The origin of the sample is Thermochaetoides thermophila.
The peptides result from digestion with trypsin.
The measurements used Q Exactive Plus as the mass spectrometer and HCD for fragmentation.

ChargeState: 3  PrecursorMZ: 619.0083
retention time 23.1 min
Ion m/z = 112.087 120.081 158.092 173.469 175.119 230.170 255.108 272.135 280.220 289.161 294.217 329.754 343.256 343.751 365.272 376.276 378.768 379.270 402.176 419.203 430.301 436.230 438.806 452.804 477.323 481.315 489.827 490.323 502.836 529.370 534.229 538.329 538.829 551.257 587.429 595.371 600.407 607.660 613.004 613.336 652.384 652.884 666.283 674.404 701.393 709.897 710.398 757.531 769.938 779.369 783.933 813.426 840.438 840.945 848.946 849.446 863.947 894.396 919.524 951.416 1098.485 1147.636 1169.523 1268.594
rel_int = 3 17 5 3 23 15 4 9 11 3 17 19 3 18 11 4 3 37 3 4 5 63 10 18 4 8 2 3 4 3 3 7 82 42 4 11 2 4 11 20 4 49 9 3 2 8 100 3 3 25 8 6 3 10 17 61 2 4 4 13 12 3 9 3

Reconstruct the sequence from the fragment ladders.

The precursor at m/z 619.0083, charge 3+, has a neutral mass of 1854.003 Da.

For the y series, read from the C-terminus and start from water plus a proton (19.018):
y1 175.119: +156.101 = R
y2 289.161: +114.042 = N
y3 436.230: +147.069 = F
y4 551.257: +115.027 = D
y5 666.283: +115.026 = D
y6 779.369: +113.086 = L/I
y7 894.396: +115.027 = D
y8 951.416: +57.020 = G
y9 1098.485: +147.069 = F
y10 1169.523: +71.038 = A
y11 1268.594: +99.071 = V
Gap from the last y ion to MH+: 586.42 = K(+229.16) with the terminal +229.16

b series from the N-terminal end, starting value H+ (1.007):
b1 587.429: +586.422 = K(+229.16) with the terminal +229.16
b3 757.531: +170.102 = a mass that would fit A + V, or G + L/I

Sequence matched: [+229.1629]-K[+229.1629]VAFGDIDDFNR (theoretical mass 1854.004 Da). These steps cannot tell L from I.

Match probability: 0.99
Fragment annotation: {"imm(R-NH3)": 112.087, "imm(F)": 120.081, "y1-NH3": 158.092, "y1": 175.119, "cleaved tag": 230.170, "y2-NH3": 272.135, "y2": 289.161, "b1++": 294.217, "b2++": 343.751, "b3++": 379.270, "y3-NH3": 419.203, "y3": 436.230, "b4++": 452.804, "b5++": 481.315, "y4-NH3": 534.229, "b6++": 538.829, "y4": 551.257, "b1": 587.429, "b7++": 595.371, "p-H2O+++": 613.004, "p-NH3+++": 613.336, "b8++": 652.884, "y5": 666.283, "b9-H2O++": 701.393, "b9++": 710.398, "b3": 757.531, "y6": 779.369, "b10++": 783.933, "b11++": 840.945, "y7": 894.396, "y8": 951.416, "y9": 1098.485, "y10": 1169.523, "y11": 1268.594}